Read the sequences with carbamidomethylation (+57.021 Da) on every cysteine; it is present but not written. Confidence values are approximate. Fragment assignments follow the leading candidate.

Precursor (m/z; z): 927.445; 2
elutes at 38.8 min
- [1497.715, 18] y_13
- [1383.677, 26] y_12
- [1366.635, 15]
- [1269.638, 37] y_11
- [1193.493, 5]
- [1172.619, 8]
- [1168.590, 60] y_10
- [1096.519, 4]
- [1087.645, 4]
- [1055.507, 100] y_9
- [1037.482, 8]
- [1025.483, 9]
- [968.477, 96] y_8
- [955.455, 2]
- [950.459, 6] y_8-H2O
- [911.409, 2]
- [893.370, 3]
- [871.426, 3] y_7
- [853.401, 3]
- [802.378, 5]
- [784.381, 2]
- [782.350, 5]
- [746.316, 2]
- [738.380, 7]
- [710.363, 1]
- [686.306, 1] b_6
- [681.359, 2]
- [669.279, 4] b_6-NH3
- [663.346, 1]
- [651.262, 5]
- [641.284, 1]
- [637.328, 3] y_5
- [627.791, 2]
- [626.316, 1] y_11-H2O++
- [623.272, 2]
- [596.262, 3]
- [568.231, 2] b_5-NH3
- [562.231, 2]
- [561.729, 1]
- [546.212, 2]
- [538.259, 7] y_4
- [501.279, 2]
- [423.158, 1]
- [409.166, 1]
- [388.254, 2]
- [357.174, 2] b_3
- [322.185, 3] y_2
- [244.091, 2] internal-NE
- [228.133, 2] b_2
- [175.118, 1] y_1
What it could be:
#1 INENNTLSPSFVSEFR, 99%
Modifications: none; Molecular formula: C81H124N22O28; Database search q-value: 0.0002; Source protein: Uncharacterized protein (PPAR00522_LOCUS15296, A0A7S0V633); Residues: 95-110; Order not shown by the fragments: I1-N2, S10-F11, S13-E14

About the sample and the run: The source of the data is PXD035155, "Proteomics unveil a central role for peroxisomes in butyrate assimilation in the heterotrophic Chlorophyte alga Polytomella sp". The sample is from Polytomella sp. SAG 198.80. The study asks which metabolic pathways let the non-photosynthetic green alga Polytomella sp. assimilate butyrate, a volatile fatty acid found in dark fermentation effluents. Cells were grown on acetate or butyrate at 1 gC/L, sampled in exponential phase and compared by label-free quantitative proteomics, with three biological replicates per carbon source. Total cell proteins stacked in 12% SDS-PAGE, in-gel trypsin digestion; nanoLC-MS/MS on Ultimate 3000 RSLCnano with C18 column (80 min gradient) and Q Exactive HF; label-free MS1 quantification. Sample details: strain: SAG 198.80; material: cells; medium: HAP medium with acetate (1 gC/L); time: exponential growth phase. The proteins underwent trypsin digestion. The instrument in this experiment was Q Exactive HF.